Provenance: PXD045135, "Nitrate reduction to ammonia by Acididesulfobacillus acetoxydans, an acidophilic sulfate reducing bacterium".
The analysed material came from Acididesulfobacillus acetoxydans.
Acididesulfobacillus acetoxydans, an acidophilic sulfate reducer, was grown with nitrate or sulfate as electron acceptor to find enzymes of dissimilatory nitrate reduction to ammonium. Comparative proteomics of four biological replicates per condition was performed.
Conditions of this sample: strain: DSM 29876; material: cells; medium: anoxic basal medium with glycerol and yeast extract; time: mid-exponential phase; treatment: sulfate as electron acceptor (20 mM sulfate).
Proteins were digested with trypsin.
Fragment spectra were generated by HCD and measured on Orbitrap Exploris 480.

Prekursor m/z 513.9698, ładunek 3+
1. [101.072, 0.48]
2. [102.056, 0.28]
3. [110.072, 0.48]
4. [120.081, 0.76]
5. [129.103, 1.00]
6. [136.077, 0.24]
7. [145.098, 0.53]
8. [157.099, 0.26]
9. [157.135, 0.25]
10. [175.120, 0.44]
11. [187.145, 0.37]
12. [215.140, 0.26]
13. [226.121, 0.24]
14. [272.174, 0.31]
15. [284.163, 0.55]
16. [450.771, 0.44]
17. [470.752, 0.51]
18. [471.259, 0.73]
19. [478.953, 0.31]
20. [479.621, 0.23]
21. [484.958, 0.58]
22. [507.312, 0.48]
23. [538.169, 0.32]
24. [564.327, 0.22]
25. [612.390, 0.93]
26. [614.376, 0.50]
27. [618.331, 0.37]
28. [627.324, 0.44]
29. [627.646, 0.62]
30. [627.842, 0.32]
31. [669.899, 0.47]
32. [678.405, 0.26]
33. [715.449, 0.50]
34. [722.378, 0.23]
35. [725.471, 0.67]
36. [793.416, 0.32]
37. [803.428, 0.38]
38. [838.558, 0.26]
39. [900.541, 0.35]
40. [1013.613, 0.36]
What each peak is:
imm Q	101.072
imm E	102.056
a2	157.099
y1	175.120
y8^2	450.771
y13^3	484.958
y9^2	507.312
y11^2	614.376
y12-NH3^2	669.899
y12^2	678.405
y6	715.449
y8	900.541
y9	1013.613
Assignment: SPQTLLGQAEKLVR (strong, 90%)
PTMs: none; Formula: C67H118N20O21; Intensity explained: 31%; Backbone bonds with an ion: 7 of 13